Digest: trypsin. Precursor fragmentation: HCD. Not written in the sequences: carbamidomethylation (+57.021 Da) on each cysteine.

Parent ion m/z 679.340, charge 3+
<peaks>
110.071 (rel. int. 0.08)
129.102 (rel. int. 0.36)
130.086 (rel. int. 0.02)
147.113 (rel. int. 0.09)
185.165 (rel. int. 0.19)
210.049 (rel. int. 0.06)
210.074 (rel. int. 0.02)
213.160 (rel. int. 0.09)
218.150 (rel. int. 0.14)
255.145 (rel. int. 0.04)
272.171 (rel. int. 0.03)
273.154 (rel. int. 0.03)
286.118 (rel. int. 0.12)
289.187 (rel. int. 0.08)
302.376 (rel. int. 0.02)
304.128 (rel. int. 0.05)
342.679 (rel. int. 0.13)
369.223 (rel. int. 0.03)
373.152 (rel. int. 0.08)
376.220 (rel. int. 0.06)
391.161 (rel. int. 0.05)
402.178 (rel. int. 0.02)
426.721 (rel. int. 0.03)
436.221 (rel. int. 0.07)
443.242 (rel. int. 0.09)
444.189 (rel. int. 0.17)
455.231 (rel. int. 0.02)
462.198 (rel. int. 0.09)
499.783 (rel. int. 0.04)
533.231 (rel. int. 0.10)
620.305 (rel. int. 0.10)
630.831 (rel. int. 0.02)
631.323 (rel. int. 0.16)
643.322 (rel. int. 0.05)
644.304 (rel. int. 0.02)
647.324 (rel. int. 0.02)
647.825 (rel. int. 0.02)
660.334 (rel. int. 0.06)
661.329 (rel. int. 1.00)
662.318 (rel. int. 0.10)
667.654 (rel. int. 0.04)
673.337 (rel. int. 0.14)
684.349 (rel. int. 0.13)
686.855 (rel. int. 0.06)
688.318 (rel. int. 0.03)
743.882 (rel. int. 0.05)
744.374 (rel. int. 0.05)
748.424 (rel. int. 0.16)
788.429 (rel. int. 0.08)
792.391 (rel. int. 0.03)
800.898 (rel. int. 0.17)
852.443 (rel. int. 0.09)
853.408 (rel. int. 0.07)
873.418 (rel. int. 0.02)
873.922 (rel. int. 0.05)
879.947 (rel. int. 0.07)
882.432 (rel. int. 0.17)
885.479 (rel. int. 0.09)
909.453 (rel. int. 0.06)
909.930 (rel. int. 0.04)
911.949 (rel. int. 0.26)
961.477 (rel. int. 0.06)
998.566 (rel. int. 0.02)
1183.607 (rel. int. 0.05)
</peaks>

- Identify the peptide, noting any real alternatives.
  GSKYNNGSTELHSSSVGLAK, very high, 99%

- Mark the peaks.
  y1 at 147.113 | y2 at 218.150 | y8 at 748.424 | y9 at 885.479 | y9++ at 443.242 | y10 at 998.566 | y10++ at 499.783 | y14++ at 686.855 | y15++ at 743.882 | y16++ at 800.898 | y17++ at 882.432 | y18+++ at 631.323 | y19+++ at 660.334 | b3 at 273.154 | b4 at 436.221 | b13++ at 688.318 | b17++ at 853.408 | b18++ at 909.930 | y1-H2O at 129.102 | y1-NH3 at 130.086 | y16-NH3++ at 792.391 | y17-H2O++ at 873.418 | y17-NH3++ at 873.922 | b3-H2O at 255.145 | b5-NH3 at 533.231 | precursor-H2O+++ at 673.337 | imm(H) at 110.071